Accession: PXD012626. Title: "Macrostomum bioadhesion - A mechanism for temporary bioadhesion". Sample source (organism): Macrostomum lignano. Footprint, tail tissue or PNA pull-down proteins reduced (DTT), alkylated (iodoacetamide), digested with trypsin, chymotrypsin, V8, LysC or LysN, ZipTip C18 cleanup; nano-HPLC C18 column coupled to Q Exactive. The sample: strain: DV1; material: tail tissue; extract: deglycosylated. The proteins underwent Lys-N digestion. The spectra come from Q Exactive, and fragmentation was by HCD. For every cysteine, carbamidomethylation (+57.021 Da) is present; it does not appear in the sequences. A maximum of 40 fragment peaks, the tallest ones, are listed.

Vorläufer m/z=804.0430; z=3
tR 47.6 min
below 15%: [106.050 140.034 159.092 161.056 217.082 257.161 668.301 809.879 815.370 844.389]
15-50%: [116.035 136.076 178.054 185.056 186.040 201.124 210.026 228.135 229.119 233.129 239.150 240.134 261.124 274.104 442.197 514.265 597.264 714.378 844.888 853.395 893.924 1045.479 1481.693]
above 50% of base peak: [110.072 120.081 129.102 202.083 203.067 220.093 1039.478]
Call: KQAADSLSEDFAFAHSVSADINS
P(correct): 0.90
Could also be: none
Elemental formula: C103H156N28O39 | Error: -0.5 ppm | Matched intensity: 67% | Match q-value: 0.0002 | Precursor neutral mass: 2409.107 Da | Stretches of unproven order: K1-Q2, A3-D5, S6-L7, S8-D10, F11-A14, V17-D20
Ions assigned: 106.050 (y1), 220.093 (y2), 257.161 (b2), 514.265 (b5), 714.378 (b7), 1045.479 (b10), 1481.693 (b14), 809.879 (b15^2), 853.395 (b16^2), 1039.478 (b20^2), 202.083 (y2-H2O), 203.067 (y2-NH3), 239.150 (b2-H2O), 240.134 (b2-NH3), 120.081 (b2-H2O^2), 844.389 (b16-H2O^2), 844.888 (b16-NH3^2), 893.924 (b17-H2O^2), 201.124 (int SL), 217.082 (int SE), 228.135 (int IN), 229.119 (int DI), 274.104 (int ADS), 110.072 (immonium H)